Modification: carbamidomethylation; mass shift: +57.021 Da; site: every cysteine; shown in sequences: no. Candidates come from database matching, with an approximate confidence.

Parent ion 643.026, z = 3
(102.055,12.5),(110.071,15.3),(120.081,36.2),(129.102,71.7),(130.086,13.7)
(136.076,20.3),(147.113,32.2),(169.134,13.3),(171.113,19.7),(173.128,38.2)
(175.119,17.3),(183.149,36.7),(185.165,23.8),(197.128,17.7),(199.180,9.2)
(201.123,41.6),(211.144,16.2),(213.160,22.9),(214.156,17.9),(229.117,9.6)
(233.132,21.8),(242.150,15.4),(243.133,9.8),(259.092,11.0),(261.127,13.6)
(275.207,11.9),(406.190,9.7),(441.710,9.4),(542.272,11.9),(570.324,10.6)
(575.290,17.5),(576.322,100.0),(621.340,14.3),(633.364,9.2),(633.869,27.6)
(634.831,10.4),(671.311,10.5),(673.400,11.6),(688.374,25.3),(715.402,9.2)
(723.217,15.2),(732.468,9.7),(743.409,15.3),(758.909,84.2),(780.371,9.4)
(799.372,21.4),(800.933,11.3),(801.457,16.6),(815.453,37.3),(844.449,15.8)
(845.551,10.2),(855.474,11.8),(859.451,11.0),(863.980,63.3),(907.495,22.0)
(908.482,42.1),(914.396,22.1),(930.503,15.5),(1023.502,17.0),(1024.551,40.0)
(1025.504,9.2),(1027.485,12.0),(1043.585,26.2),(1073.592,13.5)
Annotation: 147.11 (y1), 275.21 (y2), 732.47 (y7), 845.55 (y8), 715.40 (y13^2), 758.91 (y14^2), 815.45 (y15^2), 863.98 (y16^2), 907.50 (y17^2), 201.12 (b2), 129.10 (y1-H2O), 130.09 (y1-NH3), 576.32 (y11-NH3^2), 855.47 (y16-NH3^2), 173.13 (a2), 110.07 (Imm-H), 120.08 (Imm-F)
Peptide call: ISPLSFNDHALSSIGIKK [0.99]
Modified residues: none
Theoretical neutral mass: 1926.0575 Da
Matched intensity: 44%
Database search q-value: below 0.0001
Measured neutral mass: 1926.056 Da

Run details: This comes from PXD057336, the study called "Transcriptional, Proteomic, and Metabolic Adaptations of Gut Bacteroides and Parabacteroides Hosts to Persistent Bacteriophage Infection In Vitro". Proteolysis was carried out with trypsin. Which instrument and fragmentation? Orbitrap Exploris 480 and HCD.